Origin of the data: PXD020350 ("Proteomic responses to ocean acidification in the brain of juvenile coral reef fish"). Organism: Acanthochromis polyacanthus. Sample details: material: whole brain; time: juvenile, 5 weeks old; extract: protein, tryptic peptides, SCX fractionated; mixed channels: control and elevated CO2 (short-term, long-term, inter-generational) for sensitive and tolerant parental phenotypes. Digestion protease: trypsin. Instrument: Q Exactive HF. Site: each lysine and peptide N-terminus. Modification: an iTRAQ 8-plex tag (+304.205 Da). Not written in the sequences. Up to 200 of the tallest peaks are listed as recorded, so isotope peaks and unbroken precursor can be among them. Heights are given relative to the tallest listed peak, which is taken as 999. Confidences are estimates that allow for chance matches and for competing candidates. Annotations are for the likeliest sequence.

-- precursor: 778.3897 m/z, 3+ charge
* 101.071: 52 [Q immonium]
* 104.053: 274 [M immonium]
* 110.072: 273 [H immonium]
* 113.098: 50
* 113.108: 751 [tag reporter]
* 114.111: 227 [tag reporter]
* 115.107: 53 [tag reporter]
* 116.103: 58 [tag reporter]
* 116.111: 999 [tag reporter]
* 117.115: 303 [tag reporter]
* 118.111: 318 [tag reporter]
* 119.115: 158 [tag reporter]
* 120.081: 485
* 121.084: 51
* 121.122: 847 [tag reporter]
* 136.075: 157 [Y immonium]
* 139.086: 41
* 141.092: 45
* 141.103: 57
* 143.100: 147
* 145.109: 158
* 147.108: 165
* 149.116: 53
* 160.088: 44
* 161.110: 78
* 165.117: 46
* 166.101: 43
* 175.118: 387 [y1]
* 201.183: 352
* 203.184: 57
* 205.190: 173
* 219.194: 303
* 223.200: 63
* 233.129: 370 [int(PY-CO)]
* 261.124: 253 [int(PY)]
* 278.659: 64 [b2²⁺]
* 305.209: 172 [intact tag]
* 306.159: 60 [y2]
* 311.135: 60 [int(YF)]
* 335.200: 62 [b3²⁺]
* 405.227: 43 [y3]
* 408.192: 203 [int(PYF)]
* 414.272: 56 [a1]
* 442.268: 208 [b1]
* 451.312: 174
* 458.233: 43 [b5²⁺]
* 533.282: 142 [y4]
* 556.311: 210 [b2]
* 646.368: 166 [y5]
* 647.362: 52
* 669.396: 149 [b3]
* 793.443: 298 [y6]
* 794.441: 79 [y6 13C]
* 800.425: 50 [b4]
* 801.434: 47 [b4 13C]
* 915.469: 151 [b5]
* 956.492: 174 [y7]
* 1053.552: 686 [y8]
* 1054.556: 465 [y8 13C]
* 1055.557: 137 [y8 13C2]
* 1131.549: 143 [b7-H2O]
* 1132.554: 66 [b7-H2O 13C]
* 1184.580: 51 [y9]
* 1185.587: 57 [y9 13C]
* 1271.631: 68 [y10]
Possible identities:
#1 HNIMDFSMPYFIQVMR 0.99
Precursor mass error: -0.0 ppm; Matched intensity: 78%; Cleavages seen: 15 of 15; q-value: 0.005; Observed mass: 2332.147 Da